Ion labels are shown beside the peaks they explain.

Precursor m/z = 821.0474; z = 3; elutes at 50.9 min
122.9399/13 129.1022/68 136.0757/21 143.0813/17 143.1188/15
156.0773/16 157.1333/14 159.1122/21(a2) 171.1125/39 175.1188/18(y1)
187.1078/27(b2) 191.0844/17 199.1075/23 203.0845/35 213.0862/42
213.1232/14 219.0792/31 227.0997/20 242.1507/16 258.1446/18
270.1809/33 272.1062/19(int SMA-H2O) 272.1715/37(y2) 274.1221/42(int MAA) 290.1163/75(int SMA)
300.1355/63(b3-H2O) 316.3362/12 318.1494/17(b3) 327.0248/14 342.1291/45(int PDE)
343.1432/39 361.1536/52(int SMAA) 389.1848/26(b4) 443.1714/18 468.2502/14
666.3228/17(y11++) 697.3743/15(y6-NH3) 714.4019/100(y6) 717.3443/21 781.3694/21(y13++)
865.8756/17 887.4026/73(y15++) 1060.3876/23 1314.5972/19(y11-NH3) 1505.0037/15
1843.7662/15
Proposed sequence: VSMAAIDPDETPEFEDGQTRPR (0.90)
Mods: none | Chemical formula: C103H161N29O39S | Calculated monoisotopic mass: 2460.1227 Da | Precursor mass error: -1.0 ppm | Backbone bonds with an ion: 9 of 21 | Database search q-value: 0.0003 | Neutral mass: 2460.120 Da | Residues whose order the peaks leave open: V1-S2, A5-D7, P8-D9, E10-T11, P12-D16, G17-R20

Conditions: Sample conditions: material: conidial surface peptides (trypsin shaving); medium: potato dextrose agar. Proteins were subjected to digestion with trypsin. Data were collected on Q Exactive HF.